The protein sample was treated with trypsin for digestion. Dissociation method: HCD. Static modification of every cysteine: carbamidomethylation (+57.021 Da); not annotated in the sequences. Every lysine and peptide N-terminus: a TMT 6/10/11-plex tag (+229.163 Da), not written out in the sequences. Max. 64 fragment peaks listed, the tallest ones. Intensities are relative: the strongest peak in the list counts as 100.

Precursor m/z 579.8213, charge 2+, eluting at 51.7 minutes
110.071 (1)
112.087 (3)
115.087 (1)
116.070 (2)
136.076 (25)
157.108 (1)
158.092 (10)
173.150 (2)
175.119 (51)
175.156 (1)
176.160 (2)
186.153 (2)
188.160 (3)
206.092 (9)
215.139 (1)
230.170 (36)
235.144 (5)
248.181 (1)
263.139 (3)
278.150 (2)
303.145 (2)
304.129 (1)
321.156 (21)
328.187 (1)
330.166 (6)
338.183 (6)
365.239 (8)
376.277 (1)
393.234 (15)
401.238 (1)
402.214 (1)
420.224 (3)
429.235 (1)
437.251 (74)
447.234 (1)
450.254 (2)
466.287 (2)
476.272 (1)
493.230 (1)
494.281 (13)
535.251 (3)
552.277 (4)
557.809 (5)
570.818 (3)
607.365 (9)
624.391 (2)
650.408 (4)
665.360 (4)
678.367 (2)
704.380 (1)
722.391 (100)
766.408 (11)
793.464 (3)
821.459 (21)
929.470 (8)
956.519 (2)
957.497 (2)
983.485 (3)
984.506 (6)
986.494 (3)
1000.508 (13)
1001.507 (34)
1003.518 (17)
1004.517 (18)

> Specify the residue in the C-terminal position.
That is arginine (R).

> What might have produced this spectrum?
  YTLDVYR - 99%

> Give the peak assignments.
175.119,y(1)+
338.183,y(2)+
437.251,y(3)+
552.277,y(4)+
665.360,y(5)+
766.408,y(6)+
393.234,b(1)+
494.281,b(2)+
607.365,b(3)+
722.391,b(4)+
821.459,b(5)+
157.108,y(1)-H2O+
158.092,y(1)-NH3+
321.156,y(2)-NH3+
420.224,y(3)-NH3+
535.251,y(4)-NH3+
476.272,b(2)-H2O+
704.380,b(4)-H2O+
365.239,a(1)+
466.287,a(2)+
793.464,a(5)+
570.818,prec-H2O++
215.139,internal TL
235.144,internal VY-CO
263.139,internal VY
328.187,internal LDV
330.166,internal TLD
429.235,internal TLDV
112.087,Imm-R-NH3
136.076,Imm-Y
230.170,cleaved tag

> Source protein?
Tyrosine--tRNA ligase, cytoplasmic (YARS1, P54577, Homo sapiens), residues 129 to 135 (other genes whose proteins hold it: 1).

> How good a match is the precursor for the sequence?
theoretical_mz=579.8215; error=-0.3 ppm.

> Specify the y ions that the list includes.
y1, y2, y3, y4, y5 and y6.